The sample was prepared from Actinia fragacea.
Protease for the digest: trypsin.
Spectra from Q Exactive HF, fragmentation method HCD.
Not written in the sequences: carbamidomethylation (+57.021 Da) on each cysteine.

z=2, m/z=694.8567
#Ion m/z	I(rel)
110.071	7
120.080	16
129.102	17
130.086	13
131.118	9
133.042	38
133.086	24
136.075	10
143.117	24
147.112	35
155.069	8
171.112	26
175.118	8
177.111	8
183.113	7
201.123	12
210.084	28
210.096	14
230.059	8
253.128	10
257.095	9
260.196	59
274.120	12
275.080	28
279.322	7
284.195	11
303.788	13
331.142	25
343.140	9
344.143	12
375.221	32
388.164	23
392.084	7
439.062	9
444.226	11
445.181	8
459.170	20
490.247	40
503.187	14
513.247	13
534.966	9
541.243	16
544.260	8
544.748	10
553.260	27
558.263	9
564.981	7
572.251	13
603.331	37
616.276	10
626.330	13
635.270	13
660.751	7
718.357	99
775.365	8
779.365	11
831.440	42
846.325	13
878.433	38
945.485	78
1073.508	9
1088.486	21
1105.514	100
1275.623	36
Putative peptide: LGICNIDLDDLK
P(correct): 99%
PTMs: only the fixed ones; Calculated monoisotopic mass: 1387.7017 Da; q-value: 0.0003; Measured neutral mass: 1387.699 Da; Order not fixed by the main ion series: none
Annotated peaks: y_1-H2O at 129.102, y_1-NH3 at 130.086, immonium C(cam) at 133.042, a_2 at 143.117, y_1 at 147.112, b_2 at 171.112, y_2 at 260.196, int. IC at 274.120, int. CN at 275.080, b_3 at 284.195, int. GIC at 331.142, int. DLD at 344.143, y_3 at 375.221, int. ICN at 388.164, b_4 at 444.226, int. GICN at 445.181, int. DLDD at 459.170, y_4 at 490.247, int. CNID at 503.187, b_5-NH3 at 541.243, y_9-H2O 2+ at 544.260, y_9-NH3 2+ at 544.748, y_9 2+ at 553.260, b_5 at 558.263, y_5 at 603.331, y_6 at 718.357, y_7 at 831.440, y_8 at 945.485, y_9-NH3 at 1088.486, y_9 at 1105.514, y_11 at 1275.623